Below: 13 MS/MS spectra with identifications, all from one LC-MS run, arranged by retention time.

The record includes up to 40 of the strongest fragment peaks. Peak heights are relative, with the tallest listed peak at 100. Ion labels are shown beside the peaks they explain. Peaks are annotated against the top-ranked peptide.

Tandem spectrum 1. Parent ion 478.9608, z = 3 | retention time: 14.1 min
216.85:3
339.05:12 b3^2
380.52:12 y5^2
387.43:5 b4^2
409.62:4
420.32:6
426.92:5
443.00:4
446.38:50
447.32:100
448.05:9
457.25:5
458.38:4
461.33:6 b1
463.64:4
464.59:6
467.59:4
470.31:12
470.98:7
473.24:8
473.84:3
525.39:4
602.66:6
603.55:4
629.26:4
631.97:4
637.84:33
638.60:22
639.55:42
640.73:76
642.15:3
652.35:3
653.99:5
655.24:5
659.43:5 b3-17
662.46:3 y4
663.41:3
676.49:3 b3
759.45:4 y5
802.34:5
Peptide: (+304.21)-RTNPPGGK(+304.21), probability 0.90
Stretches of unproven order: T2-N3, P5-K8

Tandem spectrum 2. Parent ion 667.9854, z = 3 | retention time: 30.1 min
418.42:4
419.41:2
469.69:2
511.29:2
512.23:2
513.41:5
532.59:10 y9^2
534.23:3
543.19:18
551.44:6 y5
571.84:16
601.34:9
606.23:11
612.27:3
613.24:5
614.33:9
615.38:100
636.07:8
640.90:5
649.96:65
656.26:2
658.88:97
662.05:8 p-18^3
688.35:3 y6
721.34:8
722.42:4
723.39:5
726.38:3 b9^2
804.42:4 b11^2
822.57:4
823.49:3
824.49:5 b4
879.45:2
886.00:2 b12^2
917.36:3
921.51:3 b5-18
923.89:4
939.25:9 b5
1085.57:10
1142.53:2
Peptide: (+304.21)-YVQEDSC(+57.02)QHGVYGR, probability 0.90
Stretches of unproven order: Y1-E4, S6-Q8, G10-V11, G13-R14

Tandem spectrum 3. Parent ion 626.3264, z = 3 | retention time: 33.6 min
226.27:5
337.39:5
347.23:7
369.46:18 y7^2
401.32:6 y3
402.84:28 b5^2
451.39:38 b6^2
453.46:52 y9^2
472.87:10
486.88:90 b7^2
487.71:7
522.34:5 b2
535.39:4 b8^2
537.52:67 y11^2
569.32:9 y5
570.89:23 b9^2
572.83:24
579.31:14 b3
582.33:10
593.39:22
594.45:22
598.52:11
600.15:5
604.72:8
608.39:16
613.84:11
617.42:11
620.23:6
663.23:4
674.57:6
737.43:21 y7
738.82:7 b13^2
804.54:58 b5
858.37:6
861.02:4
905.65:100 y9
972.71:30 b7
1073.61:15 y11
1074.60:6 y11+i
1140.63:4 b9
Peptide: (+304.21)-GC(+57.02)GPQPAPAPAPAPER, probability 0.90
Stretches of unproven order: G1-C2, P4-Q5, P10-A11, P12-A13, P14-R16

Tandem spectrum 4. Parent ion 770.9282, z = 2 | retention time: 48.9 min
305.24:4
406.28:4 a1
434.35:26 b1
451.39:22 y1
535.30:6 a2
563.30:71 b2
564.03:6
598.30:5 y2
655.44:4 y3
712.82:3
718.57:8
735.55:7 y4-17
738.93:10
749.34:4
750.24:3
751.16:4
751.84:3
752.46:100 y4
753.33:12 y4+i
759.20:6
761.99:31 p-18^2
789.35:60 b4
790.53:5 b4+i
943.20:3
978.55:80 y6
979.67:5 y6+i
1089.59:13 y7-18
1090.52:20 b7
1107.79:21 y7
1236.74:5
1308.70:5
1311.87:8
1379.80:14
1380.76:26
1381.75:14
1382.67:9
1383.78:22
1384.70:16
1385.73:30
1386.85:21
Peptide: (+304.21)-EEPEPGFK(+304.21), probability 0.99
Stretches of unproven order: P3-E4

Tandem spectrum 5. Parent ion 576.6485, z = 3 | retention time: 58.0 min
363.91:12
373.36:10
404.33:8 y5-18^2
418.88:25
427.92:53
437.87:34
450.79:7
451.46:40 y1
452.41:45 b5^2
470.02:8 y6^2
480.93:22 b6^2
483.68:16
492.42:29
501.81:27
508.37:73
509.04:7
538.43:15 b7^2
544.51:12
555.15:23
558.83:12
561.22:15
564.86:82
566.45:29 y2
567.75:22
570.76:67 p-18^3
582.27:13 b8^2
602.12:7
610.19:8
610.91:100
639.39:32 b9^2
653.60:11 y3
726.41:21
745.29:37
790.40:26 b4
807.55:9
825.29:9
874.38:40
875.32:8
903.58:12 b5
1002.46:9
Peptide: (+304.21)-DLQELGDSDK(+304.21), probability 0.99
Stretches of unproven order: D1-E4

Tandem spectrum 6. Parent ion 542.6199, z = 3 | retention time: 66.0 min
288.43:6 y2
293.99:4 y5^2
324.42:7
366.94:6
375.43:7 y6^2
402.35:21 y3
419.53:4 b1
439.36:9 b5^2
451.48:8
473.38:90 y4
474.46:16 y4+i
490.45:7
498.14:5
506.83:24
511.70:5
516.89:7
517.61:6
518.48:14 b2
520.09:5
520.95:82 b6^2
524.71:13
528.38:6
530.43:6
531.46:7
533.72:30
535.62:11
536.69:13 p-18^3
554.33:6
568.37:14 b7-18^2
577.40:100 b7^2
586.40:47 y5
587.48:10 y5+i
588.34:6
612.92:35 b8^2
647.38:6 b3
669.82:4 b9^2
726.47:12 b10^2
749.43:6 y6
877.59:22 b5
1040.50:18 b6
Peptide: (+304.21)-NVEDDYIANLR, probability 0.99
Stretches of unproven order: none

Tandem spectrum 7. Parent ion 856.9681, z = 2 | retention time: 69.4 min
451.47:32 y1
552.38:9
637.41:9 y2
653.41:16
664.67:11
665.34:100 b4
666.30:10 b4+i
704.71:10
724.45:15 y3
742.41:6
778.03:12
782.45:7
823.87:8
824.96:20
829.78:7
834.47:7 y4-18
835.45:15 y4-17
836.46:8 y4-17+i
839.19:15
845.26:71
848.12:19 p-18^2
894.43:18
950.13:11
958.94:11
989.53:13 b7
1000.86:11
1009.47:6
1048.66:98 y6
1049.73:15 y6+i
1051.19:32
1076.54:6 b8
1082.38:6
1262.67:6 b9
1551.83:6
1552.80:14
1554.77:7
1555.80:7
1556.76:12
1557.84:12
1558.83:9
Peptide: (+304.21)-GMGDPVQSWK(+304.21), probability 0.90
Stretches of unproven order: G1-D4, P5-Q7

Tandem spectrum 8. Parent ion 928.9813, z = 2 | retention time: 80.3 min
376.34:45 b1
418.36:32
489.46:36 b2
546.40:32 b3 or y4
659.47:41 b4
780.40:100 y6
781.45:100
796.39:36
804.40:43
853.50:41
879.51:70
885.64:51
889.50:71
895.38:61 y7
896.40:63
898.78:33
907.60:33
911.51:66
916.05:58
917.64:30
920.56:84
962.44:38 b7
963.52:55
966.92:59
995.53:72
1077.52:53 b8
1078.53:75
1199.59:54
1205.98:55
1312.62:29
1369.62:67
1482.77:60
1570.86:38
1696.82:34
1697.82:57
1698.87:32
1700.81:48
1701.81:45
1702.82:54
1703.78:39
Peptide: (+304.21)-ALGLSTDDAYEELR, probability 0.90
Stretches of unproven order: G3-L4, S5-D7, A9-R14

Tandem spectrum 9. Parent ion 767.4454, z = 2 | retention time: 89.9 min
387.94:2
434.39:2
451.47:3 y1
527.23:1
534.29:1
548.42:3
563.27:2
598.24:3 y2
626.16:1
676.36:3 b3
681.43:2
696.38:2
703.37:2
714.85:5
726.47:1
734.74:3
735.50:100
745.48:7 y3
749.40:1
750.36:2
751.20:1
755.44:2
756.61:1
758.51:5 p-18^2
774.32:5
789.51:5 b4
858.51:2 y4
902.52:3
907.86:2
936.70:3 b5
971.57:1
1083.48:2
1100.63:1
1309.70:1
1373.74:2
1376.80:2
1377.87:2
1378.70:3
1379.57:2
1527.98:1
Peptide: (+304.21)-EELLFM(+15.99)K(+304.21), probability 0.99
Stretches of unproven order: E1-L3

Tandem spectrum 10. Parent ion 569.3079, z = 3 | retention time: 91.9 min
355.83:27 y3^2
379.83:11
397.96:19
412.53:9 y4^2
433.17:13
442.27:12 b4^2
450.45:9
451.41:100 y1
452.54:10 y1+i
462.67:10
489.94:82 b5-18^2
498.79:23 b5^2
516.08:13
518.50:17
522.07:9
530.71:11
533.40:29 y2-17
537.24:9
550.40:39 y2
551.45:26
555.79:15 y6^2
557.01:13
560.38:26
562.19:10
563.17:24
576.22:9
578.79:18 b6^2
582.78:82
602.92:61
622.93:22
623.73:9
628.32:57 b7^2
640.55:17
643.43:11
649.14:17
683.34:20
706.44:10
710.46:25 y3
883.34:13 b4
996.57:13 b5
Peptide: (+304.21)-MC(+57.02)WTLC(+57.02)VK(+304.21), probability 0.99
Stretches of unproven order: M1-C2, W3-T4

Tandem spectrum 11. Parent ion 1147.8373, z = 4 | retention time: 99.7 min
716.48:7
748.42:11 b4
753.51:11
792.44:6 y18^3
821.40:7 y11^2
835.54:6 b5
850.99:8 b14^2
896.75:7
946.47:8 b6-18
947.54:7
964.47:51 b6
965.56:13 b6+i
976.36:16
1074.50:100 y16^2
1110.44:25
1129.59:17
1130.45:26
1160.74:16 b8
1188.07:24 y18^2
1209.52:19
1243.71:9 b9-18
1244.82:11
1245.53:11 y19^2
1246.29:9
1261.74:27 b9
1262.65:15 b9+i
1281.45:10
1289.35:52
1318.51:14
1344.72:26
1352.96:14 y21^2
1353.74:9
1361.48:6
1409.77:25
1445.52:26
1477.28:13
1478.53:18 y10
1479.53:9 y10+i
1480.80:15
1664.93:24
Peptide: (+304.21)-QDTVSEPVTPASLAALQSDVQPVGHDYVEEVRNDEGK(+304.21), probability 0.90
Stretches of unproven order: Q1-V4, P7-V8, P10-A14, A15-L16, Q17-S18, V20-Q21, P22-D26, V28-K37

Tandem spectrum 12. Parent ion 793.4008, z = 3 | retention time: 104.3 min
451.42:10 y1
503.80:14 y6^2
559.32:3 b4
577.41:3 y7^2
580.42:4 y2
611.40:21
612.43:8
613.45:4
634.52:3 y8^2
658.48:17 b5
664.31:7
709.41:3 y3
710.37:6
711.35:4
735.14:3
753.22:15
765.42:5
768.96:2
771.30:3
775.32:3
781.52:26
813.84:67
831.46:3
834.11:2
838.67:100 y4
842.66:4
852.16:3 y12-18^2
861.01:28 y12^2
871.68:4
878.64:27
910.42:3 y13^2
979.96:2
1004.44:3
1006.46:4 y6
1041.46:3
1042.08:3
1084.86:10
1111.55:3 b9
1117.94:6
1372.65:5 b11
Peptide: (+42.01)-M(+15.99)LQQVPENINFPAEEEK(+304.21), probability 0.99
Stretches of unproven order: M1-Q4, P6-I9, P12-A13

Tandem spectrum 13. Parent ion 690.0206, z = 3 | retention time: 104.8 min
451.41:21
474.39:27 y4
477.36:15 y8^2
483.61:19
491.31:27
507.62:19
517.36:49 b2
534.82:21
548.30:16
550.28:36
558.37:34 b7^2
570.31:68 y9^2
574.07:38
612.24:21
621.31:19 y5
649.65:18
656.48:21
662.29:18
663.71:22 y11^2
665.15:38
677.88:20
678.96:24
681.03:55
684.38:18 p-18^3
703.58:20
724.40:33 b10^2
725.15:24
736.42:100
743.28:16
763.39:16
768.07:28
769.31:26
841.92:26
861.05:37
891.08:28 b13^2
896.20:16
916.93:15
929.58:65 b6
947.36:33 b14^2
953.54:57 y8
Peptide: (+304.21)-IVPEGEWGQFM(+15.99)DALR, probability 0.99
Stretches of unproven order: I1-V2, P3-E4, G5-E6, G8-F10, D12-A13

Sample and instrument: The sample material stems from Homo sapiens. The study maps ERK-dependent protein and phosphosite changes in KRAS mutant pancreatic cancer cell lines treated with the selective ERK1/2 inhibitor SCH772984 or DMSO for 1 and 24 h. Each cell line forms one TMTpro 16-plex set (quadruplicates per condition and time), fractionated by high-pH reversed phase and analysed for global proteome and Fe-NTA/TiO2-enriched phosphoproteome. Conditions of this sample: material: cultured cells; health: pancreatic ductal adenocarcinoma (KRAS mutant); extract: total peptides (global proteome); multiplexed conditions: SCH772984 1 uM vs vehicle (DMSO), 1 h and 24 h; fraction: 8. The peptides come from proteins digested with trypsin. Tandem mass spectra were obtained on Orbitrap Fusion Lumos by means of CID fragmentation. Fragment m/z values are accurate only to about 0.5.